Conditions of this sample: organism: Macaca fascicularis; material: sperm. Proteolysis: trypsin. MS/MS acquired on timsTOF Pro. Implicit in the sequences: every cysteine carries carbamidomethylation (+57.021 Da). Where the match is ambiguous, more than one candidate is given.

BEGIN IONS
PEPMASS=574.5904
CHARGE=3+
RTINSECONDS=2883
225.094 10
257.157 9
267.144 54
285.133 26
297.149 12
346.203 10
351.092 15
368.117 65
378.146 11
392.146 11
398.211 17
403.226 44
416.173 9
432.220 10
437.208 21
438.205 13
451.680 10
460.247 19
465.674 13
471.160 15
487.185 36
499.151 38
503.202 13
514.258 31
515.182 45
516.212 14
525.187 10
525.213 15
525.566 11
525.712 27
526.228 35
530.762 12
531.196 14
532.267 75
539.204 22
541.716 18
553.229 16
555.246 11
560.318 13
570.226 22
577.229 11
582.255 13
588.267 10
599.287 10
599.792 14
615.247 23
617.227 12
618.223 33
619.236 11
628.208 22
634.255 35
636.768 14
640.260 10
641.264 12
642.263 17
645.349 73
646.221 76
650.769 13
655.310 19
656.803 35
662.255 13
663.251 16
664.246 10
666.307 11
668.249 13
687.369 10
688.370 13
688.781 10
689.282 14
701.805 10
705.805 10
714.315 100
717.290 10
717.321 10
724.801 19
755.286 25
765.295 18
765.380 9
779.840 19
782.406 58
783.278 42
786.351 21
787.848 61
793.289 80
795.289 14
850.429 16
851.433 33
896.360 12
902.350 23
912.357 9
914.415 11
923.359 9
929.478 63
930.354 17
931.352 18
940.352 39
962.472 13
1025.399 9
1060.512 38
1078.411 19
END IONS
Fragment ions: y3+ = 346.203, y4+ = 403.226, y5+ = 532.267, y6+ = 645.349, y7+ = 782.406, y8+ = 929.478, y9+ = 1060.512, y9++ = 530.762, y10++ = 599.287, y11++ = 656.803, y11+++ = 438.205, y12++ = 714.315, y13++ = 787.848, y13+++ = 525.566, b4+ = 525.187, b5+ = 662.255, b6+ = 793.289, b7+ = 940.352, b8++ = 539.204, b11++ = 688.781, y2-H2O+ = 257.157, y5-H2O+ = 514.258, y7-NH3+ = 765.380, y12-NH3++ = 705.805, a2+ = 267.144, a5+ = 634.255, a6+ = 765.295, a7+ = 912.357, int. DDH = 368.117, int. HMF = 416.173, int. HIEG = 437.208, int. FDDH = 515.182, int. DHMF = 531.196, int. HMFH = 553.229, y10++ isotope = 599.792, b11++ isotope = 689.282
Possible sequences:
1. FFDDHMFHIEGAQK, firm, 99%
Formula: C79H108N20O22S
Monoisotopic mass: 1720.7668 Da
Precursor mass error: -10.1 ppm
Share of listed intensity explained: 50%
Peptide ends: one end was not made by the enzyme